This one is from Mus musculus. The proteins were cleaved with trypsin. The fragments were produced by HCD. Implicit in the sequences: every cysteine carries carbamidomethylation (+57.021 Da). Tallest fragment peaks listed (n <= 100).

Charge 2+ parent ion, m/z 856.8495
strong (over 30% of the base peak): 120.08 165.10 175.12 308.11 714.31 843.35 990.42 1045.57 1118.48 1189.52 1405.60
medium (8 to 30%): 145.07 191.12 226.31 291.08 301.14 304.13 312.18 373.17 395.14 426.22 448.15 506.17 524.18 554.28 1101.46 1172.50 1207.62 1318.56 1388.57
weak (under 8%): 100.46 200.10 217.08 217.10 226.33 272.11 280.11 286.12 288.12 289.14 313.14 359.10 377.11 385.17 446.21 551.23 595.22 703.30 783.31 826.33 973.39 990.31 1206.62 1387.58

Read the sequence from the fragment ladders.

With m/z 856.8495 and charge 2+, the precursor has a neutral mass of 1711.684 Da.

We read the y series from the C-terminus, starting from water plus a proton (19.018):
y1 175.12: +156.10 = R
y2 312.18: +137.06 = H
y3 426.22: +114.04 = N
y4 554.28: +128.06 = Q
y5 714.31: +160.03 = C(+57.02)
y6 843.35: +129.04 = E
y7 990.42: +147.07 = F
y8 1118.48: +128.06 = Q
y9 1189.52: +71.04 = A
y10 1318.56: +129.04 = E
y11 1405.60: +87.04 = S
Step from the last y ion to MH+: 307.09 = a gap that fits C(+57.02) + F (order open)

b fragments, read from the N-terminus, starting with one proton (1.007):
b2 308.11: +307.10 = a gap that fits C(+57.02) + F (order open)
b3 395.14: +87.03 = S
b4 524.18: +129.04 = E
b5 595.22: +71.04 = A

From these steps alone: [307.10 Da]SEAQFECQNHR.

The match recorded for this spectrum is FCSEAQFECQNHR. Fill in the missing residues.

307.10: FC(+57.02), 307.099 by calculation
The whole peptide comes to 1711.683 Da, against 1711.684 measured.

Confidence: almost certain
Fragment assignments:
- y7, 990.42
- y9, 1189.52
- y8, 1118.48
- y11, 1405.60
- imm F, 120.08
- y6, 843.35
- y5, 714.31
- b2, 308.11
- y1, 175.12
- y8-NH3, 1101.46
- y10, 1318.56
- y3, 426.22
- y2, 312.18
- y4, 554.28
- b4-H2O, 506.17
- y11-NH3, 1388.57
- y9-NH3, 1172.50
- b3, 395.14
- b4, 524.18
- internal-CSEA, 448.15
- y11^2, 703.30
- y11-H2O, 1387.58
- a2, 280.11
- internal-SEA, 288.12
- internal-CSE, 377.11
- b5, 595.22
- y8-NH3^2, 551.23
- y7-NH3, 973.39
- internal-CSE-H2O, 359.10
- y6-NH3, 826.33
- internal-AQ, 200.10
- y12^2, 783.31
- internal-SE, 217.08